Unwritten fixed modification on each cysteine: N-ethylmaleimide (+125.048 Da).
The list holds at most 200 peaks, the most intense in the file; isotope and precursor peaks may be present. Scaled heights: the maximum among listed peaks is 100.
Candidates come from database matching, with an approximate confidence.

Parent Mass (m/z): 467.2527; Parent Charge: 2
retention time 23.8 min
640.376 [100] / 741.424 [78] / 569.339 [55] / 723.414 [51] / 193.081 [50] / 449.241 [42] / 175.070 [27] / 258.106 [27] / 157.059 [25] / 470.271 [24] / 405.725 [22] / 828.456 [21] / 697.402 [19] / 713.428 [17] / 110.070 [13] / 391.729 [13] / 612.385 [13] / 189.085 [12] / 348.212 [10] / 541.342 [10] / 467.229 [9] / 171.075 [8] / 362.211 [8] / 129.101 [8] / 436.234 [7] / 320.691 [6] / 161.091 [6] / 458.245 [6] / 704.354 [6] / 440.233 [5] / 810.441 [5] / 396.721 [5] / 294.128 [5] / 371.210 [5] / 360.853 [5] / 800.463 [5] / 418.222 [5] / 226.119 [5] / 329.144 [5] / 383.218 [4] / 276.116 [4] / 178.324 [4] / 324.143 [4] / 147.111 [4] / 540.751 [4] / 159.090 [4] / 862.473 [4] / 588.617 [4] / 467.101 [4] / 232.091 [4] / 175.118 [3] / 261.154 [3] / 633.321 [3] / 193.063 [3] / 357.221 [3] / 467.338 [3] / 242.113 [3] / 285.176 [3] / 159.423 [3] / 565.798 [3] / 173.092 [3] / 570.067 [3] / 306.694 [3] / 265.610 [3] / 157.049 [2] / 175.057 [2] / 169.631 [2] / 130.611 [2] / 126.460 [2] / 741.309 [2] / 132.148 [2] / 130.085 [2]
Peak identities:
b6	640.376
b7	741.424
b5	569.339
b7-H2O	723.414
y2	193.081
y2-H2O	175.070
b4	470.271
b8-H2O 2+	405.725
b8	828.456
a7	713.428
a6	612.385
int. TS	189.085
a5	541.342
int. TS-H2O	171.075
b7-H2O 2+	362.211
b6 2+	320.691
int. TS-CO	161.091
parent-H2O 2+	458.245
b8-H2O	810.441
y3	294.128
y8-H2O	800.463
y3-H2O	276.116
b5 2+	285.176
int. AT	173.092
First choice: DRVVVATSS (prob. 99%)
Chemical formula: C38H68N12O15
Monoisotopic mass: 932.4927 Da
Precursor error: -2.0 ppm
Matched intensity: 64%
Backbone bonds with an ion: 5 of 8
Termini: one end was not made by the enzyme
Residues the ladder does not order: D1-V4

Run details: Organisms in this study: Yarrowia lipolytica and Rhodotorula toruloides. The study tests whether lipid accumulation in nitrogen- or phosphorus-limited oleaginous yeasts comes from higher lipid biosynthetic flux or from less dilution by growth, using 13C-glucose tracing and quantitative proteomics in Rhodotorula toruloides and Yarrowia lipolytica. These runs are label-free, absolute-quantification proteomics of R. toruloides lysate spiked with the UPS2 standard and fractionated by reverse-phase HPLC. Recorded for this sample: strain: IFO0880; material: cells; method: label-free data-dependent acquisition, Orbitrap Fusion Lumos. Digest: trypsin. Fragmentation was done with HCD.